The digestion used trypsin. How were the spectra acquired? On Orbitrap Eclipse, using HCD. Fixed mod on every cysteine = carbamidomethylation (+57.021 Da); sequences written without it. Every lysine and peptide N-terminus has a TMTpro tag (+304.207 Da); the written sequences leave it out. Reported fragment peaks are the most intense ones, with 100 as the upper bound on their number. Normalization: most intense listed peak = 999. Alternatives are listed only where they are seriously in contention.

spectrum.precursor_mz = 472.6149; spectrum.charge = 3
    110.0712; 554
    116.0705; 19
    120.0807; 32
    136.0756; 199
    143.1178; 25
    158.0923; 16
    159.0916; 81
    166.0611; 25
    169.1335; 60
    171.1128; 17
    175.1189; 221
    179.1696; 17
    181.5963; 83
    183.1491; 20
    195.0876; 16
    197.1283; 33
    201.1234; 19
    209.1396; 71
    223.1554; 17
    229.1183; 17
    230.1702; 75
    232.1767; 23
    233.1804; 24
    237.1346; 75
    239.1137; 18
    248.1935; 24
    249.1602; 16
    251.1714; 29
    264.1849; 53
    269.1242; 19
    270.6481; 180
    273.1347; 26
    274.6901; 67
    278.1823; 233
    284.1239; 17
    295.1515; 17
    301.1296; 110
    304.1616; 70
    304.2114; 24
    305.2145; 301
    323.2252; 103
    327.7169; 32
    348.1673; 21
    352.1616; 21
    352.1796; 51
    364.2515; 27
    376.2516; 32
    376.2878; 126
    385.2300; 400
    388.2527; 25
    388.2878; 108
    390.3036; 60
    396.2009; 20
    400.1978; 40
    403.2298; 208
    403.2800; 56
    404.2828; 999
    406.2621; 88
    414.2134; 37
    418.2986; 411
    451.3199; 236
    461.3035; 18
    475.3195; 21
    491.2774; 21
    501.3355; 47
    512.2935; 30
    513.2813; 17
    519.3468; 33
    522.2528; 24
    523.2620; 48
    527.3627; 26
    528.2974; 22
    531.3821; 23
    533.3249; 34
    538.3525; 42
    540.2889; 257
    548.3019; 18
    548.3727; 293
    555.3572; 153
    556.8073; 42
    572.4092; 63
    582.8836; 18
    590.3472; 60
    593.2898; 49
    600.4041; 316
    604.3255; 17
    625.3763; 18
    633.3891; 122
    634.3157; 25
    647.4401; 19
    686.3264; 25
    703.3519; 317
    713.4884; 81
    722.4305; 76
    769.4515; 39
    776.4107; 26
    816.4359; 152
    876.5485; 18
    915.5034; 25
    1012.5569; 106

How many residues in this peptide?
The peptide is 9 residues long.

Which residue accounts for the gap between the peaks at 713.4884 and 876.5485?
Measured gap 163.0601 versus residue mass 163.0633: a match to tyrosine (Y).

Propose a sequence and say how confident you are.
{"VPVLYHVER": "99%"}

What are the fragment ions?
imm. H	110.0712
imm. Y	136.0756
y1-NH3	158.0923
int(PV-CO)	169.1335
y1	175.1189
int(PV)	197.1283
int(VE-CO)	201.1234
int(HV-CO)	209.1396
int(VE)	229.1183
int(HV)	237.1346
y4 2+	270.6481
int(YH-CO)	273.1347
int(YH)	301.1296
y2	304.1616
tag ion	305.2145
y5 2+	352.1796
a1	376.2878
int(YHV)	400.1978
y3	403.2298
b1	404.2828
int(LYH)	414.2134
b2	501.3355
int(VLYH)	513.2813
y4-NH3	523.2620
y4	540.2889
a3	572.4092
b3	600.4041
y5-NH3	686.3264
y5	703.3519
b4	713.4884
y6	816.4359
b5	876.5485
y7	915.5034
y8	1012.5569

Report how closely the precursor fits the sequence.
Since the calculated m/z is 472.6159, the error works out to -2.0 ppm.

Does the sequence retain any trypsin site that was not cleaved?
Missed cleavages: none.